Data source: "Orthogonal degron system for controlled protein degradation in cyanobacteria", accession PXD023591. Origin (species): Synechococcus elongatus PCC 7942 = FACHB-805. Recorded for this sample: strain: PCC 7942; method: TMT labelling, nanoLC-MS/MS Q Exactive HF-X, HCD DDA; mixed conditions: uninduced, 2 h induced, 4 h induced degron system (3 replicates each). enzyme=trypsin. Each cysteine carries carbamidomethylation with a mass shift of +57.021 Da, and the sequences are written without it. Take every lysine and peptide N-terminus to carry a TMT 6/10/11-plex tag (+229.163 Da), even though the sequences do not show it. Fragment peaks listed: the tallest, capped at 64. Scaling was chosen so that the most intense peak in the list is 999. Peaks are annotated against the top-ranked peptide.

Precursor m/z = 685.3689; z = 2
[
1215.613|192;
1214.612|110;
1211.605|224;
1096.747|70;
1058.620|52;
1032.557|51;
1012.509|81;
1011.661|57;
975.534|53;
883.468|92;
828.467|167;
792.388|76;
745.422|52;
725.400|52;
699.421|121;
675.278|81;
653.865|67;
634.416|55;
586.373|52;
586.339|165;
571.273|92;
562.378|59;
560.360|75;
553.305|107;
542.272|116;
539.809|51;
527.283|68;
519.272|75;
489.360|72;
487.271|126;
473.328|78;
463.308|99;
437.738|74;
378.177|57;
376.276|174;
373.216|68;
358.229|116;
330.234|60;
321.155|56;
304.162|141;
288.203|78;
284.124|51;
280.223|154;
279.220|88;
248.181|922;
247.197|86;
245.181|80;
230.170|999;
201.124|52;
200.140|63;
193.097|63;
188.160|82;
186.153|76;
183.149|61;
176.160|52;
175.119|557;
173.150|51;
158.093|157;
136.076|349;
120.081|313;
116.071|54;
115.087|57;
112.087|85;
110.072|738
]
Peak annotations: {"y1": 175.119, "y4": 542.272, "y7": 883.468, "y8": 1012.509, "b1": 358.229, "b2": 487.271, "b3": 586.339, "b4": 699.421, "b5": 828.467, "b6": 975.534, "b7": 1032.557, "y1-NH3": 158.093, "y2-NH3": 321.155, "y3-NH3": 378.177, "a1": 330.234, "imm R-NH3": 112.087, "imm F": 120.081, "imm Y": 136.076, "whole tag": 230.170}
Putative peptide: QEVLEFGYR (99%)
PTMs: only the fixed ones
Formula: C60[13C]4H97N14[15N]O18
Bond coverage: 8 of 8
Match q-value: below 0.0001
Protein match: Uncharacterized protein (Synpcc7942_1364, Q31NH5)
Protein positions: 91-99
Taxon: Synechococcus elongatus
Order not shown by the fragments: none